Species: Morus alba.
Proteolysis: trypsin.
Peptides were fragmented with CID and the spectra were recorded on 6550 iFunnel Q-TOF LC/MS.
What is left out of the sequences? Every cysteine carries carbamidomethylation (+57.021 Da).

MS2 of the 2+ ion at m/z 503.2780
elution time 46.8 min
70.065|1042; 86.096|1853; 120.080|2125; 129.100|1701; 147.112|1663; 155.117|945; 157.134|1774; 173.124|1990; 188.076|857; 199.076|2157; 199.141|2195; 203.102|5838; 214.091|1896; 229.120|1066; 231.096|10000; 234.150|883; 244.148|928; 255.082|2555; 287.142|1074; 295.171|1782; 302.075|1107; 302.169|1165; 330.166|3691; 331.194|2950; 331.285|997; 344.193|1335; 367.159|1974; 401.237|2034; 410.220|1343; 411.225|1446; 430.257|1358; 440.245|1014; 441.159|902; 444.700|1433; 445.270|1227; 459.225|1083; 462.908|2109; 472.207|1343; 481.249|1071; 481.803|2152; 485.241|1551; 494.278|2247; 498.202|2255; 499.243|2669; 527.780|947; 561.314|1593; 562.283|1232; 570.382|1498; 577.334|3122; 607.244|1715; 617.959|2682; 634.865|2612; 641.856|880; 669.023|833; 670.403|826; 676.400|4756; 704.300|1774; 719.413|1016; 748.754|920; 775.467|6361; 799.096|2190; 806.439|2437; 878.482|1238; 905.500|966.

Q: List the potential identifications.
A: TEVVFVPSK
Estimated confidence: 0.90

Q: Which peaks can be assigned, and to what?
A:
  70.07 Imm-P
  120.08 Imm-F
  129.10 y(1)-H2O
  147.11 y(1)
  203.10 a(2)
  231.10 b(2)
  302.17 a(3)
  330.17 b(3)
  331.19 y(3)
  344.19 internal FVP
  411.23 b(4)-H2O
  430.26 y(4)
  494.28 prec-H2O^2
  577.33 y(5)
  676.40 y(6)
  775.47 y(7)

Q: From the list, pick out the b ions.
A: b2 and b3.

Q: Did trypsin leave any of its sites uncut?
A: No missed sites.

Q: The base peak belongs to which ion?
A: Ion: b(2). m/z: 231.096. Corresponds to the first 2 residues (TE), charge 1+.

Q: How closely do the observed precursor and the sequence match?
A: From the calculated m/z, 503.2844, an error of -12.7 ppm follows.